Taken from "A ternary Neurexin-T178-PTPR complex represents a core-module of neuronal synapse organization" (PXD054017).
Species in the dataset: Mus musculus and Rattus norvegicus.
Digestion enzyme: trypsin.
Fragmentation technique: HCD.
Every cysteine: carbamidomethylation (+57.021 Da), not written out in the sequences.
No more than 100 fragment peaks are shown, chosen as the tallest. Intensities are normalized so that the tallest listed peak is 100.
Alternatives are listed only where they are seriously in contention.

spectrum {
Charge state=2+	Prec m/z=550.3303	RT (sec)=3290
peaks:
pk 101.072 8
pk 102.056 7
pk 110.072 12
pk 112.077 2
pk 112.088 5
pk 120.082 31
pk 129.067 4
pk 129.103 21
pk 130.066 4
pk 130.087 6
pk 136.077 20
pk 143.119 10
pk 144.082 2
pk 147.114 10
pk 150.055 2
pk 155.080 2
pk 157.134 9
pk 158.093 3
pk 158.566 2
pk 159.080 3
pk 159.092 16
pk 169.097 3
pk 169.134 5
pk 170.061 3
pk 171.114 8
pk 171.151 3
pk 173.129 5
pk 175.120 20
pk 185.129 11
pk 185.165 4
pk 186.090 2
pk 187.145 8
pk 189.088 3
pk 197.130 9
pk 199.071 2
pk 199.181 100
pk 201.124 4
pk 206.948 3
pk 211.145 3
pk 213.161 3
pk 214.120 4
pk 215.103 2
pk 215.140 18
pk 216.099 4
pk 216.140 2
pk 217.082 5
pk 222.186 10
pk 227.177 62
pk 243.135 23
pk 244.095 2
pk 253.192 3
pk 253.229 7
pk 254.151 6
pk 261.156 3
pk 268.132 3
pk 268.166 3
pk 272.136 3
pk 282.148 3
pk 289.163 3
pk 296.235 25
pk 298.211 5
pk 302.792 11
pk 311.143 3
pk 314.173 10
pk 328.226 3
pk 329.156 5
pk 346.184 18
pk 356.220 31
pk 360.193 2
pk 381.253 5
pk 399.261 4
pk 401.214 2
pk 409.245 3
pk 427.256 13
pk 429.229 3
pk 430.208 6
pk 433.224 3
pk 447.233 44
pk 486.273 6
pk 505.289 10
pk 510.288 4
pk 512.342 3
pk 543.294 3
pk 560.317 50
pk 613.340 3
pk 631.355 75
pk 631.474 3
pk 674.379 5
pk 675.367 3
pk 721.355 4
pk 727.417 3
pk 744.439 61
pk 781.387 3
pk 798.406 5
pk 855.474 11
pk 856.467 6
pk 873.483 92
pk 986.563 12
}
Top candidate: LLELALTGNR [very strong, 99%]
Mods: none | Calculated monoisotopic mass: 1098.6397 Da | Error: +5.8 ppm | Explained intensity: 66% | Bonds covered: 9 of 9 | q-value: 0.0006 | Neutral mass: 1098.646 Da
Fragment assignments:
y1: 175.120
y2: 289.163
y3: 346.184
y4: 447.233
y5: 560.317
y6: 631.355
y7: 744.439
y8: 873.483
y9: 986.563
b2: 227.177
b3: 356.220
y1-NH3: 158.093
y2-NH3: 272.136
y3-NH3: 329.156
y4-NH3: 430.208
y5-NH3: 543.294
y6-H2O: 613.340
y7-NH3: 727.417
y8-H2O: 855.474
a2: 199.181
a3: 328.226
internal-LA-CO: 157.134
internal-LA: 185.129
internal-LT-CO: 187.145
internal-LT-H2O: 197.130
internal-LT: 215.140
internal-LE: 243.135
internal-LAL: 298.211
internal-ELA: 314.173
internal-LALT: 399.261
internal-LELA: 427.256
immonium E: 102.056
immonium R-NH3: 112.088